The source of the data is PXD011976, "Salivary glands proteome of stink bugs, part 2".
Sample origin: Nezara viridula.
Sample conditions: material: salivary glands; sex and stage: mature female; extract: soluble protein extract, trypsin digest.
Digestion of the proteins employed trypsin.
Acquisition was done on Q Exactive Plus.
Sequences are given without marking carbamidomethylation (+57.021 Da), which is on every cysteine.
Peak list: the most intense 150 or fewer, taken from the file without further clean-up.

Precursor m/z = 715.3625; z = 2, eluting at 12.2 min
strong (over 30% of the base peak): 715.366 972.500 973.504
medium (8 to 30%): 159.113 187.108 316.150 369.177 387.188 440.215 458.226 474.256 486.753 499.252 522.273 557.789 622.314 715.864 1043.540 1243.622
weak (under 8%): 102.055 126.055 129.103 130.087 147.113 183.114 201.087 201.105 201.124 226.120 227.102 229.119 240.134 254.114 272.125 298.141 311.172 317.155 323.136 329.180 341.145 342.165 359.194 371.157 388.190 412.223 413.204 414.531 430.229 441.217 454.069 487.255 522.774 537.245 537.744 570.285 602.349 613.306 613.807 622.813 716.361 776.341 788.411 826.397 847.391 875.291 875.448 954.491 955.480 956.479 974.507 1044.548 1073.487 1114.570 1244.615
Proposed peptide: SVEAAPSGEKPTEK
Chance of being right: 99%
Molecular formula: C60H100N16O24
Calculated mass: 1428.7096 Da
Mass error: +0.6 ppm
Backbone bonds with an ion: 9 of 13
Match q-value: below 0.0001
Protein's organism: Nezara viridula
Residues whose order the peaks leave open: S1-V2, G8-E9, P11-E13
Ion assignments: 147.11 is y1 +K, 474.26 is y4 +PTE, 602.35 is y5 +K, 788.41 is y7 +GE, 875.45 is y8 +S, 972.50 is y9 +P, 486.75 is y9++, 1043.54 is y10 +A, 522.27 is y10++, 1114.57 is y11 +A, 557.79 is y11++, 1243.62 is y12 +E, 622.31 is y12++, 187.11 is b2 +SV, 316.15 is b3 +E, 387.19 is b4 +A, 458.23 is b5 +A, 129.10 is y1-H2O, 130.09 is y1-NH3, 359.19 is y3-H2O, 954.49 is y9-H2O, 955.48 is y9-NH3, 613.31 is y12-H2O++, 298.14 is b3-H2O, 369.18 is b4-H2O, 440.22 is b5-H2O, 159.11 is a2, 430.23 is a5, 715.37 is prec++, 201.09 is EA internal, 201.12 is VE-CO internal, 229.12 is VE internal, 240.13 is AAP internal, 254.11 is EAA-H2O internal, 272.13 is EAA internal, 371.16 is PSGE internal, 499.25 is PSGEK internal, 102.06 is immonium E, 317.16 is b3 isotope, 388.19 is b4 isotope, 441.22 is b5-H2O isotope, 487.26 is y9++ isotope, 522.77 is y10++ isotope, 613.81 is y12-H2O++ isotope, 622.81 is y12++ isotope, 715.86 is prec++ isotope, 716.36 is prec++ 2nd isotope, 956.48 is y9-NH3 isotope, 973.50 is y9 isotope, 974.51 is y9 2nd isotope, 1044.55 is y10 isotope, 1244.62 is y12 isotope